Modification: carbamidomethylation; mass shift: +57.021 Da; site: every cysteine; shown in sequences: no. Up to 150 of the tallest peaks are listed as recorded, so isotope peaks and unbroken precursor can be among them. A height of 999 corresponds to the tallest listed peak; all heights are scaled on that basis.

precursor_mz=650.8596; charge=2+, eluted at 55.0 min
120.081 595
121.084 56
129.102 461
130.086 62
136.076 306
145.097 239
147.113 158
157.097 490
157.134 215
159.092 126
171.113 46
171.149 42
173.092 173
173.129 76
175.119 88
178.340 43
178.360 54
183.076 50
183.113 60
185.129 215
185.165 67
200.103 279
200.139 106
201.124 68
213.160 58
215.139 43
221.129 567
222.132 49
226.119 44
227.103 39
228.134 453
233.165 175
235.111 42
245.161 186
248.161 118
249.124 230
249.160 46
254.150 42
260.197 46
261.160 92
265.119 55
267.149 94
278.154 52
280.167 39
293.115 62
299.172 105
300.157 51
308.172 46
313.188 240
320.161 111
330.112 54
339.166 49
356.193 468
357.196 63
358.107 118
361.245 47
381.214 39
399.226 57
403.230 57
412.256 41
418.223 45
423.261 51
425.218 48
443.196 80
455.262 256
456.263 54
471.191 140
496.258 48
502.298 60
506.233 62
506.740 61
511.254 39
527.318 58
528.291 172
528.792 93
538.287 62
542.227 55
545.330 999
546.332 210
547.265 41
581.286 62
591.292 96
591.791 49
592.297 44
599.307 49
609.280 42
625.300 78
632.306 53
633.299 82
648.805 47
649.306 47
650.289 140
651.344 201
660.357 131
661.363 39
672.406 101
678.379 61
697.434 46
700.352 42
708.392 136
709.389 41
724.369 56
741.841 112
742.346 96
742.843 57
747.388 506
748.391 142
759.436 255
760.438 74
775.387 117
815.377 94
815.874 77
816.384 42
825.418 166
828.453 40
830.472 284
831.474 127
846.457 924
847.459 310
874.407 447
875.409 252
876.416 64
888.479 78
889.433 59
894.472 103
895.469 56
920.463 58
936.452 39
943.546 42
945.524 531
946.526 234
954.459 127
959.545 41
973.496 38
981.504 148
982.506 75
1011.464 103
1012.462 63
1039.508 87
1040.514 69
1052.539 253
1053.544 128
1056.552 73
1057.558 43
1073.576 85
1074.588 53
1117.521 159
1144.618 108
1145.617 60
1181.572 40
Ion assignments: 129.102 a1, 130.086 y1-NH3, 147.113 y1, 157.097 b1, 200.139 a2, 228.134 b2, 248.161 y2, 299.172 internal AQV, 339.166 b3-NH3, 356.193 b3, 357.196 b3 M+1, 361.245 y3, 399.226 internal PSLT, 455.262 b4, 456.263 b4 M+1, 527.318 y5-H2O, 528.291 y10-H2O++, 528.792 y10-H2O++ M+1, 545.330 y5, 546.332 y5 M+1, 660.357 y6, 661.363 y6 M+1, 747.388 y7, 748.391 y7 M+1, 828.453 y8-H2O, 846.457 y8, 847.459 y8 M+1, 945.524 y9, 946.526 y9 M+1, 1056.552 y10-NH3, 1057.558 y10-NH3 M+1, 1073.576 y10, 1074.588 y10 M+1, 1144.618 y11, 1145.617 y11 M+1
Proposed peptide: (+43.01)-LAQVVSDPSLTK, probability 0.90
Modifications: carbamylation on the N-terminus
Monoisotopic mass: 1299.7034 Da
Error: +0.9 ppm
Explained intensity: 40%
Neutral mass: 1299.705 Da

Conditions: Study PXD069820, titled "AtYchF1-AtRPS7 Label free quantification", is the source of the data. The sample under study is from Arabidopsis thaliana. Conditions of this sample: material: whole seedlings; time: 11 days old. Enzymatic digestion was performed using trypsin. Instrument: Orbitrap Fusion Lumos, HCD.